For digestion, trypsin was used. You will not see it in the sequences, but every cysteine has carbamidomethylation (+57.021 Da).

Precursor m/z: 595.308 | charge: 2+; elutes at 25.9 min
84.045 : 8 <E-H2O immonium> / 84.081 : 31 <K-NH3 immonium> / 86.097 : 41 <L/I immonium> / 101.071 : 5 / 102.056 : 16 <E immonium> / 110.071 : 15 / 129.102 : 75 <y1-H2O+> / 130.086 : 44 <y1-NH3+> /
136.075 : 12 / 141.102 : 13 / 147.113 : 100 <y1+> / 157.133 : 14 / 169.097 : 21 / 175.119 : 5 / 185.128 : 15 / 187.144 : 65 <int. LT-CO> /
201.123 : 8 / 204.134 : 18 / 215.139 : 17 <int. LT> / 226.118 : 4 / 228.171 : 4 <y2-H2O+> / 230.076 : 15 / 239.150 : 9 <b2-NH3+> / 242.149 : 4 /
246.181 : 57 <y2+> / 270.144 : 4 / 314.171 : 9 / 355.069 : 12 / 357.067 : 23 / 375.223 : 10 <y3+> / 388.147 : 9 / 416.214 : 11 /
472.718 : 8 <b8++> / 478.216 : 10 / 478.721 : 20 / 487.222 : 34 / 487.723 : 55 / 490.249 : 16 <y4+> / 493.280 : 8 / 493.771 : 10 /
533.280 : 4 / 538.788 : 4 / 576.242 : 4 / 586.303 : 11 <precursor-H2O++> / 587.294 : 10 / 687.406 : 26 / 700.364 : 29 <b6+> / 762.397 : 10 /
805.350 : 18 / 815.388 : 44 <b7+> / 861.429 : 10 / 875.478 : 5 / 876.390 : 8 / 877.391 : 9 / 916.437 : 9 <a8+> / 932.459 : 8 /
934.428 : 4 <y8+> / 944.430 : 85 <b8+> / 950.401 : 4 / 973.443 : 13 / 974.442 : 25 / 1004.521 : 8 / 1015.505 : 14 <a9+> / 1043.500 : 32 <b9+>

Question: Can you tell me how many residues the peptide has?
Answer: Residue count: 10.

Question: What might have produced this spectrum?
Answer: VRDLTDDEVK
Match probability: 99%

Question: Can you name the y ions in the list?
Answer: y1, y2, y3, y4 and y8.

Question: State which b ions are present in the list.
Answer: b6, b7, b8 and b9.

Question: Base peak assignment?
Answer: m/z 147.113 = y1+; the last residue (K), charge 1+.

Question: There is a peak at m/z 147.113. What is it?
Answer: The ion y1+ accounts for m/z 147.113: the last residue (K), charge 1+.